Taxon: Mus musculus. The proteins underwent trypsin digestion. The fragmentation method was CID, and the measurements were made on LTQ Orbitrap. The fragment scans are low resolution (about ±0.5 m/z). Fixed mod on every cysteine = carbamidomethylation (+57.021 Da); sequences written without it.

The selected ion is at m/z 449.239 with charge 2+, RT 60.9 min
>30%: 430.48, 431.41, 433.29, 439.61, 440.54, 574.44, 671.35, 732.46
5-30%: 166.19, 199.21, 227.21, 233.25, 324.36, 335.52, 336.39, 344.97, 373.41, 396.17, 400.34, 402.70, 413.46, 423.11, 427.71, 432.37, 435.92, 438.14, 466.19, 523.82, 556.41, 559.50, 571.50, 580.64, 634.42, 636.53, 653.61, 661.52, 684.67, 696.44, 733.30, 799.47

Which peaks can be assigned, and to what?
732.46 -> b7, 440.54 -> prec-H2O 2+, 671.35 -> y6, 574.44 -> y5 or b5, 324.36 -> b3 or y3, 227.21 -> b2, 556.41 -> b5-H2O or y5-H2O, 661.52 -> b6, 199.21 -> a2, 733.30 -> b7 isotope, 166.19 -> y1

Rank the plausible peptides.
- LLPSYSAF (good)

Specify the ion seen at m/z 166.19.
m/z 166.19 represents y1, namely the last residue (F), charge 1+.